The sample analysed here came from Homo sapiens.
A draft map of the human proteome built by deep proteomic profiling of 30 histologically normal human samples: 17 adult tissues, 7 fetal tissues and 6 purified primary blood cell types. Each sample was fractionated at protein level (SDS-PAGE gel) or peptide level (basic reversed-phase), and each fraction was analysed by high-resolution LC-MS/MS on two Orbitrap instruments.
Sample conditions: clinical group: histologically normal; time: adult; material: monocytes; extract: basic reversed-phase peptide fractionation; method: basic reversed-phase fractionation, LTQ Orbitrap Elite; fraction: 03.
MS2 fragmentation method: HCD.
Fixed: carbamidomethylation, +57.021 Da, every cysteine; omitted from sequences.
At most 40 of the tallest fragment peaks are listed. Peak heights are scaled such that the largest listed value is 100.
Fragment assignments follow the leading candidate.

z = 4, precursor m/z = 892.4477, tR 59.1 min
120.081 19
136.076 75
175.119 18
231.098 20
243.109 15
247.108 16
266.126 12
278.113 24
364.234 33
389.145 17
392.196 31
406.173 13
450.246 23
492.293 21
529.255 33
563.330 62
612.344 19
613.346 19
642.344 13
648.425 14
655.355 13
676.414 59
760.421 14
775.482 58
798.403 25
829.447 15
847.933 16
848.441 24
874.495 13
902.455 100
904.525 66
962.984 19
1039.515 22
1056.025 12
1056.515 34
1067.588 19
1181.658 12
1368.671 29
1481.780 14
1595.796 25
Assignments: 392.196 y3, 529.255 y4, 642.344 y5, 902.455 y7, 1039.515 y8, 1368.671 y11, 1595.796 y13, 798.403 y13 2+, 847.933 y14 2+, 962.984 y16 2+, 364.234 b3, 492.293 b4, 563.330 b5, 676.414 b6, 775.482 b7, 904.525 b8, 1067.588 b9, 655.355 b11 2+, 231.098 internal-ET, 243.109 internal-NQ, 266.126 internal-HQ, 278.113 internal-YN, 406.173 internal-YNQ, 450.246 internal-IHQA, 120.081 imm(F), 136.076 imm(Y), 848.441 y14 2+ isotope
Peptide: LIHQALVEYNQFGETEVNLSELHPYLHNMK, high
Mods: none
Chemical formula: C161H244N42O48S
Matched intensity: 80%
Bonds covered: 17 of 29
Protein match: Receptor-type tyrosine-protein phosphatase C (PTPRC, P08575)
Position in protein: 904-933